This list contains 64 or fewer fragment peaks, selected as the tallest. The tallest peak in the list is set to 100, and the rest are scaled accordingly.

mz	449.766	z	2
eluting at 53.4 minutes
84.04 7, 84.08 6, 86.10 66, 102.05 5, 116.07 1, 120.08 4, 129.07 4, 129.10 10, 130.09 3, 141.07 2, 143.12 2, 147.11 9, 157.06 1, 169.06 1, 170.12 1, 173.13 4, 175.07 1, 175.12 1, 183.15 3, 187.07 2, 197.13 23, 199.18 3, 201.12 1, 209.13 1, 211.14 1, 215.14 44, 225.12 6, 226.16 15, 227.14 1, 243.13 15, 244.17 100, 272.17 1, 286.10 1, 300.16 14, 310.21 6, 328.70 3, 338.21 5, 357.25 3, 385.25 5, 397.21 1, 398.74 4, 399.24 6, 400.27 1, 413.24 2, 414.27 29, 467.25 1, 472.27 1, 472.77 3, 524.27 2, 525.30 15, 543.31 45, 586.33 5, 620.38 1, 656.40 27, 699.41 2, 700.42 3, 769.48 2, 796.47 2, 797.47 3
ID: ELIEGLPK (secure, 99%)
Chemical formula: C41H71N9O13
Share of listed intensity explained: 83%
Cleavages seen: 7 of 7
Stretches of unproven order: none
Peaks accounted for: immonium E-H2O 84.04 | immonium K-NH3 84.08 | immonium L/I 86.10 | a1 102.05 | y1-H2O 129.10 | y1-NH3 130.09 | y1 147.11 | internal-EG-H2O 169.06 | internal-LP-CO 183.15 | internal-EG 187.07 | internal-LP 211.14 | a2 215.14 | b2-H2O 225.12 | y2-H2O 226.16 | y2-NH3 227.14 | b2 243.13 | y2 244.17 | internal-IEG 300.16 | y6++ 328.70 | b3-H2O 338.21 | y3 357.25 | y7++ 385.25 | internal-EGLP 397.21 | internal-LIEG 413.24 | y4 414.27 | b4-H2O 467.25 | b5-H2O 524.27 | y5-H2O 525.30 | y5 543.31 | y6 656.40 | y7 769.48

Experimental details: Sampled organism(s): Lathyrus oleraceus. Conditions of this sample: material: chloroplast membrane fraction; extract: sucrose gradient membrane fraction, in-gel tryptic digest. Peptides were produced with trypsin as the protease. Instrument | Orbitrap Eclipse.